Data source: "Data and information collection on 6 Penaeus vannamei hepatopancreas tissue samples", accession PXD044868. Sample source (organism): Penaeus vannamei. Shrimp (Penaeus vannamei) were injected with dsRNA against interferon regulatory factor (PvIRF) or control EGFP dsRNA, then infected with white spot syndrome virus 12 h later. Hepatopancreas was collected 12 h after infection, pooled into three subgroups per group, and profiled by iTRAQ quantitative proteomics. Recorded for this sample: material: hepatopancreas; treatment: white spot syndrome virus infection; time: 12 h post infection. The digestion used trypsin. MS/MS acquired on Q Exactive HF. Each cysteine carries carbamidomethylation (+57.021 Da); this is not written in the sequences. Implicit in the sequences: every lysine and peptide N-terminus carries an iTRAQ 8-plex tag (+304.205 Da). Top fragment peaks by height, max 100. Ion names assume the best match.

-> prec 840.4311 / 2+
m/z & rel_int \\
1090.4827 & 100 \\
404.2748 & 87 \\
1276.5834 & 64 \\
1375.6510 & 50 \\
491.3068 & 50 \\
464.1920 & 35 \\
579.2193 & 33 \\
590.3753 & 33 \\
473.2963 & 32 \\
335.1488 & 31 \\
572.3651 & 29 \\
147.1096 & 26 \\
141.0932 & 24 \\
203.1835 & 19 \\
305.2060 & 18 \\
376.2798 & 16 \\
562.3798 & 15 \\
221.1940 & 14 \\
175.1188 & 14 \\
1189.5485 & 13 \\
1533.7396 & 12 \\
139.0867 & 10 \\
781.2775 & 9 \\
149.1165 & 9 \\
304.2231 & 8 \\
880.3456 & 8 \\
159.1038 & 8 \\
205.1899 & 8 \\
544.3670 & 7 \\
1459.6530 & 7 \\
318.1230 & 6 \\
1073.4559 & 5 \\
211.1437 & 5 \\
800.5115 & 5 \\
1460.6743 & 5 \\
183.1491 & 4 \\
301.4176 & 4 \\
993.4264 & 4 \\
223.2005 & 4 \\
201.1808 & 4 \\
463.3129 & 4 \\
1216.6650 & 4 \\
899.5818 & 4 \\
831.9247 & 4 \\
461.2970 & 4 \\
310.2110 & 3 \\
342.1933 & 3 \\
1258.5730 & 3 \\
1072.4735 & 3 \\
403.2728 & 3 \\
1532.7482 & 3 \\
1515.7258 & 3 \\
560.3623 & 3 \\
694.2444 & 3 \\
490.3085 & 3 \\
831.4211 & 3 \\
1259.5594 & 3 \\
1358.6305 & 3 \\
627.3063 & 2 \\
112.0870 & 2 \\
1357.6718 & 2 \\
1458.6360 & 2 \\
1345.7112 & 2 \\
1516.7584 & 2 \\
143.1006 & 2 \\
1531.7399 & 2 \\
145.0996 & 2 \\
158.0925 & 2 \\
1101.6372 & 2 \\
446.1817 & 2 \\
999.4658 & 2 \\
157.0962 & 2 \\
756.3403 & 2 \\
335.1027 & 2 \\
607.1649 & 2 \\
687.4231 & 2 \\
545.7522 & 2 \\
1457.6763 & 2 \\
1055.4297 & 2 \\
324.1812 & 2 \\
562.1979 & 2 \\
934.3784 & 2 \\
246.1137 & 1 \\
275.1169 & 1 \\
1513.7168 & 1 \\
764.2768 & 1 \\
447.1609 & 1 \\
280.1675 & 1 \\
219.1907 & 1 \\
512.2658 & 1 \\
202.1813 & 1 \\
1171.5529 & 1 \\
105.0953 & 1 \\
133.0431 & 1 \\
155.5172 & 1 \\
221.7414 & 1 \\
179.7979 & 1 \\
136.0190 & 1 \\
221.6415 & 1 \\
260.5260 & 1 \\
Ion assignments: y1 +R at 175.1188, y2 +C at 335.1488, y3 +E at 464.1920, y4 +D at 579.2193, y5 +D at 694.2444, y6 +S at 781.2775, y7 +V at 880.3456, y8 +I at 993.4264, y9 +P at 1090.4827, y9(2+) at 545.7522, y10 +V at 1189.5485, y11 +S at 1276.5834, b1 +V at 404.2748, b2 +S at 491.3068, b3 +V at 590.3753, b4 +P at 687.4231, b5 +I at 800.5115, b6 +V at 899.5818, b8 +SD at 1101.6372, b9 +D at 1216.6650, b10 +E at 1345.7112, y1-NH3 at 158.0925, y2-NH3 at 318.1230, y3-H2O at 446.1817, y3-NH3 at 447.1609, y4-NH3 at 562.1979, y9-H2O at 1072.4735, y9-NH3 at 1073.4559, y10-H2O at 1171.5529, y11-H2O at 1258.5730, y11-NH3 at 1259.5594, b2-H2O at 473.2963, b3-H2O at 572.3651, a1 at 376.2798, a2 at 463.3129, a3 at 562.3798, prec-H2O(2+) at 831.4211, prec-NH3(2+) at 831.9247, internal PI-CO at 183.1491, internal PI at 211.1437, internal VPI at 310.2110, immonium R-NH3 at 112.0870, immonium C(cam) at 133.0431
Rank 1: VSVPIVSDDECR, probability 0.99
PTMs: only the fixed ones | Calculated monoisotopic mass: 1678.8503 Da | Precursor mass error: -1.6 ppm